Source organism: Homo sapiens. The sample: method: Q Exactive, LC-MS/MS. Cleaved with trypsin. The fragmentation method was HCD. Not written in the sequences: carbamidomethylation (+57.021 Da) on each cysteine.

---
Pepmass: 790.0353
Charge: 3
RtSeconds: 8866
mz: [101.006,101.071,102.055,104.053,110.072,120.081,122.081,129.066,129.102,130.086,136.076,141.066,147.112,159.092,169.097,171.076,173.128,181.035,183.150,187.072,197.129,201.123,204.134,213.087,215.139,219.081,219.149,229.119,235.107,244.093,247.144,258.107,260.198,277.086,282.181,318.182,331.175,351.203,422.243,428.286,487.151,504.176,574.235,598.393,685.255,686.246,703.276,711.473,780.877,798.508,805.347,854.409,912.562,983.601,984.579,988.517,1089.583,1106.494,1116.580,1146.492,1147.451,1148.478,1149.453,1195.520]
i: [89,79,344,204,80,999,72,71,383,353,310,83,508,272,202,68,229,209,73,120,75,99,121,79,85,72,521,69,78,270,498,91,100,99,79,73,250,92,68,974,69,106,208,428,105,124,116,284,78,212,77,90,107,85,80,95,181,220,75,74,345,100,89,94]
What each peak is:
101.071,a1
102.055,immonium E
104.053,immonium M
129.102,y1-18
130.086,y1-17
147.112,y1
244.093,b2
260.198,y2
282.181,int. LPA
428.286,y4
487.151,b4-17
504.176,b4
598.393,y6
685.255,b6-18
686.246,b6-17
703.276,b6
711.473,y7
798.508,y8
912.562,y9
983.601,y10
Potential peptides: {"QDMEQAMTSSEM[+15.9949]ANSLGLPALK": "moderate", "QDMEQAM[+15.9949]TSSEMANSLGLPALK": "very low"}
Localization is not certain.
Organism: Homo sapiens
Neutral mass: 2367.084 Da